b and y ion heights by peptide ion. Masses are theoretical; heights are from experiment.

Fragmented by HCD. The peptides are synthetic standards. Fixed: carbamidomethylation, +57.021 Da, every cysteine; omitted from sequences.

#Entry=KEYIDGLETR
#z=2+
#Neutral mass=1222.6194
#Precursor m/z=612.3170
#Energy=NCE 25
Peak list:
276.167:60.0 (y2)
575.315:60.0 (y5)
649.319:40.0 (b5)
690.342:60.0 (y6)
803.426:40.0 (y7)
966.489:100.0 (y8)
1095.532:80.0 (y9)

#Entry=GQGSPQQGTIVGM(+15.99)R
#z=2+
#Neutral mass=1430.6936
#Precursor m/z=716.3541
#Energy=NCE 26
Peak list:
175.119:4.0 (y1)
186.087:11.0 (b2)
243.109:4.0 (b3)
322.154:2.0 (y2)
330.141:16.0 (b4)
379.176:24.0 (y3)
478.244:17.0 (y4)
551.787:100.0 (y10^2+)
555.252:4.0 (b6)
591.328:6.0 (y5)
595.303:10.0 (y11^2+)
623.814:15.0 (y12^2+)
683.311:7.0 (b7)
687.843:1.0 (y13^2+)
692.376:4.0 (y6)
740.332:1.0 (b8)
749.397:25.0 (y7)
841.380:2.0 (b9)
877.456:16.0 (y8)
954.464:4.0 (b10)
1005.515:5.0 (y9)
1053.532:7.0 (b11)
1102.567:46.0 (y10)
1189.599:3.0 (y11)
1246.621:11.0 (y12)

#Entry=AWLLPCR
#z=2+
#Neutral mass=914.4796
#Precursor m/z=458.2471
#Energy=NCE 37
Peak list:
175.119:38.0 (y1)
258.124:83.0 (b2)
335.150:4.0 (y2)
371.208:6.0 (b3)
432.202:67.0 (y3)
545.286:52.0 (y4)
658.370:100.0 (y5)
844.450:1.0 (y6)

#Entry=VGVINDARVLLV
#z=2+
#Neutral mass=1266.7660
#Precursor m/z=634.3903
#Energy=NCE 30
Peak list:
118.086:9.8 (y1)
157.097:5.9 (b2)
231.170:41.2 (y2)
256.166:3.9 (b3)
369.250:11.8 (b4)
413.233:13.7 (b8^2+)
462.767:35.3 (b9^2+)
519.309:17.7 (b10^2+)
575.851:3.9 (b11^2+)
599.424:5.9 (y5)
670.461:37.3 (y6)
785.488:19.6 (y7)
825.458:27.4 (b8)
899.531:100.0 (y8)
924.526:27.4 (b9)
1037.610:45.1 (b10)
1150.694:9.8 (b11)

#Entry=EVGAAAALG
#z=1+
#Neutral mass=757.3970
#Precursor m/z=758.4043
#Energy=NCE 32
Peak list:
189.123:17.0 (y2)
229.118:7.0 (b2)
260.160:3.0 (y3)
286.140:11.0 (b3)
357.177:24.0 (b4)
428.214:61.0 (b5)
499.251:100.0 (b6)
570.288:78.0 (b7)
683.372:11.0 (b8)

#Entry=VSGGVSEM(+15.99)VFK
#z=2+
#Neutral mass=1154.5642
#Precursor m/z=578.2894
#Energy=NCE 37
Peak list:
147.113:25.0 (y1)
187.108:63.0 (b2)
244.129:5.0 (b3)
294.181:52.0 (y2)
301.151:46.0 (b4)
378.683:1.0 (y6^2+)
393.250:28.0 (y3)
400.219:2.0 (b5)
428.218:3.0 (y7^2+)
485.239:3.0 (y9^2+)
540.285:26.0 (y4)
669.328:19.0 (y5)
756.360:100.0 (y6)
763.329:4.0 (b8)
855.428:10.0 (y7)
912.450:14.0 (y8)
969.471:38.0 (y9)
1056.503:40.0 (y10)

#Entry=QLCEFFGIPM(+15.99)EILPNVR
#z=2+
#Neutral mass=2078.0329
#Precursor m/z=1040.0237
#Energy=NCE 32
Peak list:
175.119:9.4 (y1)
242.150:12.5 (b2)
274.187:3.1 (y2)
388.230:2.1 (y3)
402.181:12.5 (b3)
485.283:71.9 (y4)
531.223:8.3 (b4)
542.795:8.3 (y9^2+)
598.367:24.0 (y5)
678.292:6.2 (b5)
711.451:9.4 (y6)
825.360:3.1 (b6)
840.494:5.2 (y7)
882.381:8.3 (b7)
987.529:1.0 (y8)
995.466:5.2 (b8)
1084.582:100.0 (y9)
1197.666:5.2 (y10)
1254.688:22.9 (y11)
1401.756:11.5 (y12)
1548.824:4.2 (y13)
1677.867:2.1 (y14)
1837.898:1.0 (y15)

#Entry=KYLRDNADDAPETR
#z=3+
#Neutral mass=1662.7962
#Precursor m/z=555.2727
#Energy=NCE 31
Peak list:
175.119:5.0 (y1)
251.635:27.0 (y4^2+)
276.167:32.0 (y2)
287.153:3.0 (y5^2+)
292.166:2.0 (b2)
338.692:3.0 (b5^2+)
395.714:2.0 (b6^2+)
405.209:5.0 (y3)
431.233:5.0 (b7^2+)
488.746:15.0 (b8^2+)
502.262:58.0 (y4)
546.259:25.0 (b9^2+)
573.299:34.0 (y5)
581.778:15.0 (b10^2+)
630.284:6.0 (y11^2+)
676.378:1.0 (b5)
686.826:50.0 (y12^2+)
688.326:20.0 (y6)
694.826:6.0 (b12^2+)
768.358:100.0 (y13^2+)
790.421:2.0 (b6)
803.353:10.0 (y7)
861.458:2.0 (b7)
874.390:2.0 (y8)
976.485:1.0 (b8)
988.433:2.0 (y9)
1091.512:3.0 (b9)
1162.549:4.0 (b10)

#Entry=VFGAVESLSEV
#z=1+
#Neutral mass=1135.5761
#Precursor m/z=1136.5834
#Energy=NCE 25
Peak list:
247.129:3.0 (y2)
304.166:11.0 (b3)
334.161:13.0 (y3)
375.203:73.0 (b4)
447.245:8.0 (y4)
474.271:53.0 (b5)
534.277:13.0 (y5)
603.314:72.0 (b6)
663.320:42.0 (y6)
690.346:50.0 (b7)
762.388:15.0 (y7)
803.430:100.0 (b8)
833.425:2.0 (y8)
890.462:43.0 (b9)
1019.504:39.0 (b10)
1037.515:5.0 (y10)

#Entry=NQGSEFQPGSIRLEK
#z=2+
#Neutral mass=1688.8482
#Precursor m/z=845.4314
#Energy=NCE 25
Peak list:
147.113:4.0 (y1)
243.109:18.0 (b2)
387.162:6.0 (b4)
545.341:5.0 (y4)
658.425:3.0 (y5)
663.273:4.0 (b6)
724.381:25.0 (y13^2+)
772.379:6.0 (b14^2+)
788.410:15.0 (y14^2+)
791.332:28.0 (b7)
899.531:100.0 (y8)
1027.589:17.0 (y9)
1174.658:17.0 (y10)
1303.700:5.0 (y11)
1390.733:6.0 (y12)
1447.754:12.0 (y13)

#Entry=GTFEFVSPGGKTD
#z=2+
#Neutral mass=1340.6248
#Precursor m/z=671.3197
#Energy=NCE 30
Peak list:
159.076:5.0 (b2)
235.092:4.0 (y2)
306.145:5.0 (b3)
363.187:4.0 (y3)
420.209:7.0 (y4)
435.187:19.0 (b4)
477.230:9.0 (y5)
574.283:100.0 (y6)
582.256:10.0 (b5)
661.315:91.0 (y7)
760.384:28.0 (y8)
768.356:5.0 (b7)
907.452:36.0 (y9)
1036.495:15.0 (y10)
1183.563:7.0 (y11)

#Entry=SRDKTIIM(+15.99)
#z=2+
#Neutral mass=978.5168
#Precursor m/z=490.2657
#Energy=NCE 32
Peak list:
166.053:100.0 (y1)
244.140:4.1 (b2)
279.137:51.4 (y2)
294.659:1.4 (b5^2+)
351.201:25.7 (b6^2+)
359.167:8.1 (b3)
407.743:18.9 (b7^2+)
487.262:14.9 (b4)
588.310:18.9 (b5)
701.394:81.1 (b6)
736.391:4.1 (y6)
814.478:48.7 (b7)